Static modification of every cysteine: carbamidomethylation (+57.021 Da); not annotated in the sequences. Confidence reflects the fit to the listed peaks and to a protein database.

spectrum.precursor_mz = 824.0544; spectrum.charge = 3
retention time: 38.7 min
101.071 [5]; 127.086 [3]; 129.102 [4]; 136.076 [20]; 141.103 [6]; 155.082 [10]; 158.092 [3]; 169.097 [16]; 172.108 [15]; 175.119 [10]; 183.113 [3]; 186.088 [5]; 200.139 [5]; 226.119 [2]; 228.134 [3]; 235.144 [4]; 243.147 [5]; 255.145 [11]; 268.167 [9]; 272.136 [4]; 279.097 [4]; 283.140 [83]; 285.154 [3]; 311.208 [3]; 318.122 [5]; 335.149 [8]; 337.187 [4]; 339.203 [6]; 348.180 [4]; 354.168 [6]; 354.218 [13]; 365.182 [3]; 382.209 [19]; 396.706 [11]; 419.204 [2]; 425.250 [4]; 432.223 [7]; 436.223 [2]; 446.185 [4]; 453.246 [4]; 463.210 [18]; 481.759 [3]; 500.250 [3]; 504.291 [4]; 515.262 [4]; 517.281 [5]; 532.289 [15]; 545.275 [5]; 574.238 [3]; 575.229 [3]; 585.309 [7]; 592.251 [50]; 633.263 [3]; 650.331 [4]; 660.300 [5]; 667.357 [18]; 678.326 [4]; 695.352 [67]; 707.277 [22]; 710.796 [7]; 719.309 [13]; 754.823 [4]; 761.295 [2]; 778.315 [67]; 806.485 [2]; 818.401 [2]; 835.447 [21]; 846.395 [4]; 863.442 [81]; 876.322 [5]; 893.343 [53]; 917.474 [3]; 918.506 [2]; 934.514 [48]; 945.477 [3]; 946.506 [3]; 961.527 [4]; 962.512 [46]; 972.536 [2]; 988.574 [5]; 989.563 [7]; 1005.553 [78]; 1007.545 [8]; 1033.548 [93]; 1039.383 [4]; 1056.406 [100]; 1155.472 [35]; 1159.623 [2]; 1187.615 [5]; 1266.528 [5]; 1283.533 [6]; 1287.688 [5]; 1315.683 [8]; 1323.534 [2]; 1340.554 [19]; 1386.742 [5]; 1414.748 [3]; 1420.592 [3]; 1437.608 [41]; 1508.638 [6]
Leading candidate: RDFLYPAVAPGQVYDADEQCR
P(correct): 99%
Runners-up: -
Chemical formula: C108H160N30O35S | Error: +1.2 ppm | Observed mass: 2469.141 Da | Order taken from the database: R1-D2
Matched peaks:
- y1, 175.119
- y2, 335.149
- y3, 463.210
- y4, 592.251
- y5, 707.277
- y6, 778.315
- y7, 893.343
- y8, 1056.406
- y9, 1155.472
- y10, 1283.533
- y11, 1340.554
- y12, 1437.608
- y12(2+), 719.309
- y13, 1508.638
- y13(2+), 754.823
- b2, 272.136
- b3, 419.204
- b4, 532.289
- b5, 695.352
- b5(2+), 348.180
- b6(2+), 396.706
- b7, 863.442
- b7(2+), 432.223
- b8, 962.512
- b8(2+), 481.759
- b9, 1033.548
- b9(2+), 517.281
- b11, 1187.615
- b12, 1315.683
- b13, 1414.748
- y1-NH3, 158.092
- y2-NH3, 318.122
- y3-NH3, 446.185
- y4-H2O, 574.238
- y4-NH3, 575.229
- y6-NH3, 761.295
- y7-NH3, 876.322
- y8-NH3, 1039.383
- y10-H2O(2+), 633.263
- y11-NH3, 1323.534
- y12-NH3, 1420.592
- y12-NH3(2+), 710.796
- b4-NH3, 515.262
- b5-NH3, 678.326
- b8-NH3, 945.477
- b11-H2O(2+), 585.309
- a4, 504.291
- a5, 667.357
- a7, 835.447
- a8, 934.514
- a9, 1005.553
- a11, 1159.623
- a12, 1287.688
- internal PG-CO, 127.086
- internal PA-CO, 141.103
- internal PG, 155.082
- internal PA, 169.097
- internal GQ, 186.088
- internal QV-CO, 200.139
- internal APG, 226.119
- internal QV, 228.134
- internal PAV, 268.167
- internal YD, 279.097
- internal PGQ, 283.140
- internal GQV, 285.154
- internal PAVA, 339.203
- internal PGQV, 382.209
- internal PGQVY, 545.275
- internal PGQVYD, 660.300
- imm(Q), 101.071
- imm(Y), 136.076

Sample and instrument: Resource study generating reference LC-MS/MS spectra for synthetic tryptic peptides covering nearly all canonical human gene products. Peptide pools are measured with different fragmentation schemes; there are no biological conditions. Conditions of this sample: run type: standard. Tandem mass spectra were obtained by HCD. These are synthetic peptides, not a digest.